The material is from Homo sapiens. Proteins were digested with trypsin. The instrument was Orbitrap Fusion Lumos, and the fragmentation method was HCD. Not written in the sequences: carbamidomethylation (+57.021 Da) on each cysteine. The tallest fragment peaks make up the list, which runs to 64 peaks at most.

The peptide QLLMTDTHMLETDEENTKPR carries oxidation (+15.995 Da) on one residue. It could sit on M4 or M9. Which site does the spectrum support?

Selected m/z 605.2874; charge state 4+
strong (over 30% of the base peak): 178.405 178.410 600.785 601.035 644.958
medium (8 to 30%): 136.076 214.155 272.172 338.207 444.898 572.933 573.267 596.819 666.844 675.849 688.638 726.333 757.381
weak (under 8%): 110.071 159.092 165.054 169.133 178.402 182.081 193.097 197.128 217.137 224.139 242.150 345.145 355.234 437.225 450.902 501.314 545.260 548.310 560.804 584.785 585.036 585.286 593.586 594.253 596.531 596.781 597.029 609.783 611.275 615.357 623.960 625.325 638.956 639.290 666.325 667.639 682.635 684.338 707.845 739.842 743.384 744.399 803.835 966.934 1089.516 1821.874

The modification sits at M9, so the peptide is QLLMTDTHM[Oxidation]LETDEENTKPR. The ion evidence from y14+++ at 572.933, y15+++ at 611.275 and y16+++ at 644.958 matches a modified M9 and not a modification on M4.

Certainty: 98%
Peak annotations:
ion	m/z
parent-NH3++++	601.035
b10++	600.785
y16+++	644.958
y17+++	688.638
y18+++	726.333
y14+++ isotope	573.267
y14+++	572.933
b3-NH3	338.207
a2	214.155
y2	272.172
y15+++	611.275
y5	615.357
b2	242.150
y4	501.314
y16++	966.934
b6-H2O	684.338
y7++	437.225
b2-H2O	224.139
y11++	666.325
y6	744.399
y9	1089.516
imm H	110.071
y9++	545.260
y12-CH4SO++	707.845
y10++	609.783
b3	355.234
y12++	739.842